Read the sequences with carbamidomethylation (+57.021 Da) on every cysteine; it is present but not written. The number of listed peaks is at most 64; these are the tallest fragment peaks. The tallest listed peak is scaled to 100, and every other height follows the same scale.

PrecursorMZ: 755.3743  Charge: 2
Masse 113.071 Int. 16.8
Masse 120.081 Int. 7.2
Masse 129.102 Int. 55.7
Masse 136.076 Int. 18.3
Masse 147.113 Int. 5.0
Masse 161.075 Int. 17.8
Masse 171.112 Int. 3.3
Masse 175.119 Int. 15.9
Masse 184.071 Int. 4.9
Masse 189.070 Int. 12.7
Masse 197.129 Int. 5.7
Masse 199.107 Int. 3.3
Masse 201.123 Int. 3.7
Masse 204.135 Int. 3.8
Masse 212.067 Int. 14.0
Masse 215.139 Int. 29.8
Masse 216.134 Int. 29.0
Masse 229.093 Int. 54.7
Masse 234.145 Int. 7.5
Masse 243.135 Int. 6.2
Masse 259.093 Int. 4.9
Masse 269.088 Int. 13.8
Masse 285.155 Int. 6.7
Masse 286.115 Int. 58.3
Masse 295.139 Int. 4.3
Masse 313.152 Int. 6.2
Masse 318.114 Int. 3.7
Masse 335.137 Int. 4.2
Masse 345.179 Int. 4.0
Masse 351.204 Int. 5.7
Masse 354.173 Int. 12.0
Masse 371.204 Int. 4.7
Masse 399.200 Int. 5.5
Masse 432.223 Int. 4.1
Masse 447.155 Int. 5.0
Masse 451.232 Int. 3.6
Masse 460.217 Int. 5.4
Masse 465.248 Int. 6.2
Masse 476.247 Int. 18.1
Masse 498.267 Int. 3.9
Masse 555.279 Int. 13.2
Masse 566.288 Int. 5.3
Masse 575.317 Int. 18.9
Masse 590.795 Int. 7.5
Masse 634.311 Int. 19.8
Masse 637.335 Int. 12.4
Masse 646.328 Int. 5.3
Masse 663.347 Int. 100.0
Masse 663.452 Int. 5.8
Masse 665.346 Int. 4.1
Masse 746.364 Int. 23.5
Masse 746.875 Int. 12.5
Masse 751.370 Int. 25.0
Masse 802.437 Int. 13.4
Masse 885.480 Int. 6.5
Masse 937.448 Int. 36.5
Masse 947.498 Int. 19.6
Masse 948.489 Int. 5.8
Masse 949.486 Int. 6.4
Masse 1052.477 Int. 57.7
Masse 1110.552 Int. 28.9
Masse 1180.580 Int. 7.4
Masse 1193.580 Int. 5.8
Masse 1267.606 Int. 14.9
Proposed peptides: {"ELSKDWNSVFER": "strong, 90%"}
Mods: none
Chemical formula: C67H100N18O22
Calculated mass: 1508.7260 Da
Mass error: +5.4 ppm
Explained intensity: 29%
Bonds covered: 8 of 11
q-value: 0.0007
Precursor neutral mass: 1508.734 Da
Explained peaks: y1 = 175.119, y3 = 451.232, y5 = 637.335, y6 = 751.370, y7 = 937.448, y8 = 1052.477, y9 = 1180.580, y9^2 = 590.795, y10 = 1267.606, y10^2 = 634.311, b2 = 243.135, b5-H2O = 555.279, a2 = 215.139, parent-H2O^2 = 746.364, imm F = 120.081

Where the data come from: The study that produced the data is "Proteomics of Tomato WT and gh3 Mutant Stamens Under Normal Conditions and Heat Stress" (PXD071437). Sample species: Solanum lycopersicum. Conditions of this sample: strain: Micro-Tom; material: stamens from 10 mm floral buds. Protein cleavage by trypsin. Acquisition was done on Q Exactive.